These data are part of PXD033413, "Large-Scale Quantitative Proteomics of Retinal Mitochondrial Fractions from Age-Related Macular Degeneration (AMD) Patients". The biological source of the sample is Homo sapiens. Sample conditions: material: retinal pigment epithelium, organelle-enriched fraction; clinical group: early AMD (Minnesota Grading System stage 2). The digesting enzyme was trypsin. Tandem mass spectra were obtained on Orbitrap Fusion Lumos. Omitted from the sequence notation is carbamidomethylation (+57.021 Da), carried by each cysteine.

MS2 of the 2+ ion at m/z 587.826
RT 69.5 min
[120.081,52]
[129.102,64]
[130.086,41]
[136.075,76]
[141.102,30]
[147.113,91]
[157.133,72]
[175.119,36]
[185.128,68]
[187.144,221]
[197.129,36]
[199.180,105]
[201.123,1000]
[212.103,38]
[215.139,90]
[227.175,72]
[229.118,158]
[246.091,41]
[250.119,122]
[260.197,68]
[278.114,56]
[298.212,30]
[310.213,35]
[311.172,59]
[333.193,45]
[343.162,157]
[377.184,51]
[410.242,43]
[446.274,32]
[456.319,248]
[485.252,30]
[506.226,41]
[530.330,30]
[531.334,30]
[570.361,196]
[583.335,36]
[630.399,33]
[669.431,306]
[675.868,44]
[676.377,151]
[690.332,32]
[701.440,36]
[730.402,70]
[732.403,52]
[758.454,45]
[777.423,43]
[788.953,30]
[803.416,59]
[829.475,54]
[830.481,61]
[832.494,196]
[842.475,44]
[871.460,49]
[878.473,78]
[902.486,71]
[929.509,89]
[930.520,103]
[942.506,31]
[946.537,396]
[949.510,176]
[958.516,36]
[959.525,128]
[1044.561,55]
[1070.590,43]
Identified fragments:
- 147.11: y1 +K
- 260.20: y2 +I
- 456.32: y4 +PV
- 570.36: y5 +N
- 669.43: y6 +V
- 832.49: y7 +Y
- 946.54: y8 +N
- 229.12: b2 +DI
- 343.16: b3 +N
- 506.23: b4 +Y
- 129.10: y1-18
- 130.09: y1-17
- 929.51: y8-17
- 201.12: a2
- 197.13: internal PV
- 212.10: internal NP
- 250.12: internal NY-28
- 278.11: internal NY
- 310.21: internal PVI
- 311.17: internal VNP
- 377.18: internal NYV
- 410.24: internal VNPV
- 136.08: imm. Y
- 930.52: y8-17 M+1
Likeliest peptide: DINYVNPVIK, 99%
Monoisotopic mass: 1173.6394 Da; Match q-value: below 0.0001; Protein match: Complement C5 (C5, P01031); Measured neutral mass: 1173.637 Da; Order not fixed by the main ion series: D1-I2, P7-V8